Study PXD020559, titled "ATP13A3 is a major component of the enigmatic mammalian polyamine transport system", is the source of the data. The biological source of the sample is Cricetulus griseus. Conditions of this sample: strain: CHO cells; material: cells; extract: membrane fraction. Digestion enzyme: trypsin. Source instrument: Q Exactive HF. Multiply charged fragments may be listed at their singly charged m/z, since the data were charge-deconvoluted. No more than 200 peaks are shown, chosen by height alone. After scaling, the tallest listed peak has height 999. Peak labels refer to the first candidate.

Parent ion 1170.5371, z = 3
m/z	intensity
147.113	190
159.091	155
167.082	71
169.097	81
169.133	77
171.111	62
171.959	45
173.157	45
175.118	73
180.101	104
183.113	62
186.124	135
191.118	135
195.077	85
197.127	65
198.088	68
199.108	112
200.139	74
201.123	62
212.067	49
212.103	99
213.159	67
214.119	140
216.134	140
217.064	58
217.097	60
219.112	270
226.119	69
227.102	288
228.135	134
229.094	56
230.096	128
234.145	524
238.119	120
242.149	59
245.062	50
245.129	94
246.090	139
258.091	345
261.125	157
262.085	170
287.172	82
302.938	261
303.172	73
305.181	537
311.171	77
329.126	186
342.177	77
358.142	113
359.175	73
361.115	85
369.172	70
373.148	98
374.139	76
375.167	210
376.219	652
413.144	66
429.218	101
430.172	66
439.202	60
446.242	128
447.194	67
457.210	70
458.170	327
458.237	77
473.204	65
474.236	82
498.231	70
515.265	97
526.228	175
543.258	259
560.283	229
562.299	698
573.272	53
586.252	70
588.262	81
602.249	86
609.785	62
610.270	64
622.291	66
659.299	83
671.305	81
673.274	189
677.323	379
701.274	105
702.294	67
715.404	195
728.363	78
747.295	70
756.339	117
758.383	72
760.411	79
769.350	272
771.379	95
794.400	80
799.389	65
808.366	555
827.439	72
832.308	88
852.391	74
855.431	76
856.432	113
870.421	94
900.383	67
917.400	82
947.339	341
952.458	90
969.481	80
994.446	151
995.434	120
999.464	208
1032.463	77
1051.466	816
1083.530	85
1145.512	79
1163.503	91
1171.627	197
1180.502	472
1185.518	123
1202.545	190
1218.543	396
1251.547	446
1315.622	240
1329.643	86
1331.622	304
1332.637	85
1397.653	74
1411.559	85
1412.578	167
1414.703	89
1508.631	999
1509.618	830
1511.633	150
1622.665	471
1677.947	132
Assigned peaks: {"147.113": "y1+ +K", "234.145": "y2+ +S", "305.181": "y3+ +A", "376.219": "y4+ +A", "562.299": "y5+ +W", "677.323": "y6+ +D", "808.366": "y7+ +M", "994.446": "y8+ +W", "1051.466": "y9+ +G", "526.228": "y9++", "1180.502": "y10+ +E", "1251.547": "y11+ +A", "1411.559": "y12+ +C(+57.02)", "1508.631": "y13+ +P", "1622.665": "y14+ +N", "219.112": "b2+ +FA", "446.242": "b4+ +LN", "560.283": "b5+ +N", "1145.512": "b10+", "1202.545": "b11+ +G", "1315.622": "b12+ +L", "1414.703": "b13+ +V", "216.134": "y2-H2O+", "287.172": "y3-H2O+", "180.101": "y4-NH3++", "429.218": "b4-NH3+", "543.258": "b5-NH3+", "769.350": "b7-NH3+", "900.383": "b8-NH3+", "999.464": "b9-NH3+", "1185.518": "b11-NH3+", "191.118": "a2+", "171.111": "int GL", "186.124": "int NV-CO", "199.108": "int PE-CO", "200.139": "int LN-CO", "212.103": "int NP", "213.159": "int LV", "214.119": "int NV", "227.102": "int PE", "228.135": "int LN", "229.094": "int NN", "230.096": "int PC(+57.02)-CO", "258.091": "int PC(+57.02)", "261.125": "int LM(+15.99)", "262.085": "int M(+15.99)N", "311.171": "int VNP", "329.126": "int PC(+57.02)A", "342.177": "int LNN", "358.142": "int PEM", "361.115": "int C(+57.02)AE", "373.148": "int EGW", "375.167": "int LM(+15.99)N", "457.210": "int PEMV", "458.170": "int PC(+57.02)AE", "474.236": "int VLM(+15.99)N", "586.252": "int PEMVE", "701.274": "int PC(+57.02)AEGW", "159.091": "W immonium"}
Match: FALNNPEMVEGLVLM(+15.99)NVNPC(+57.02)AEGWMDWAASK
Confidence in the match: very strong
Molecular formula: C154H233N39O47S4
Precursor mass error: -0.8 ppm
Explained intensity: 62%
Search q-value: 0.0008